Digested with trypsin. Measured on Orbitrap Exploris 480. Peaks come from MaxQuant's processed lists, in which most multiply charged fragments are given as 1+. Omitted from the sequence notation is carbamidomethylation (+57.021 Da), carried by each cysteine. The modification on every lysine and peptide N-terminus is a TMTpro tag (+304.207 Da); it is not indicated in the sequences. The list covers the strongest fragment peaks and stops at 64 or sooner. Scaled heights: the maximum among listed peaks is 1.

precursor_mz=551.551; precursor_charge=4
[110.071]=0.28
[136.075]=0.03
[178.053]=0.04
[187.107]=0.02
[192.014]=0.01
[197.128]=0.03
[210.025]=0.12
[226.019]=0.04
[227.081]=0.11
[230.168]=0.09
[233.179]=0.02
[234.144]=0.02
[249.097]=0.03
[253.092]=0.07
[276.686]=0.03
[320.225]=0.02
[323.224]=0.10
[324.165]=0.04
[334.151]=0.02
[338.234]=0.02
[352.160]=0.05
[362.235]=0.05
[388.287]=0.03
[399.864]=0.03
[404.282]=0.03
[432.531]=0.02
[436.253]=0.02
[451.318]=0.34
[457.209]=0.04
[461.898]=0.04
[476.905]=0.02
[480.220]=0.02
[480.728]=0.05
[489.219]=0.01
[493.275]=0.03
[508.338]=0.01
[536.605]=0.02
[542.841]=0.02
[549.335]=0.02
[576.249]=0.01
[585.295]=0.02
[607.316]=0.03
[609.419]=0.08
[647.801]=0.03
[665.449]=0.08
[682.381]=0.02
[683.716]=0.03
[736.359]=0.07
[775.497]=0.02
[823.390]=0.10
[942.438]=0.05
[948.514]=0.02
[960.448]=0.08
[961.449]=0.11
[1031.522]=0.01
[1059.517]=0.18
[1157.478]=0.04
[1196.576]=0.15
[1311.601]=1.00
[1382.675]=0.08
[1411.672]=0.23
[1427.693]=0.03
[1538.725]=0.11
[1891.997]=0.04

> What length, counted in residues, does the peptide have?
Its length is 14 residues.

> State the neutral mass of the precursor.
With 1.00728 as the proton mass, (m/z − 1.00728) × 4 = 2202.175 Da.

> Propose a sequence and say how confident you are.
1. GMNESHVHDVQITK: very strong

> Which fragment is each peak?
ion	m/z
b9	1311.601
y1	451.318
imm(H)	110.071
b7	1059.517
b8	1196.576
b11	1538.725
b5	823.390
y3	665.449
b6	960.448
HD internal	253.092
b4	736.359
VHD internal	352.160
b1	362.235
b6(2+)	480.728
b6-H2O	942.438
SHV internal	324.165
b2	493.275
y2(2+)	276.686
b3	607.316
y4-H2O	775.497
y9-NH3(2+)	682.381
HDVQ internal	480.220
a7	1031.522
HVHD internal	489.219

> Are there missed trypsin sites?
None were missed.

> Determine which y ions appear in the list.
y1, y2 and y3.

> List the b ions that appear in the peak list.
b1, b2, b3, b4, b5, b6, b7, b8, b9 and b11.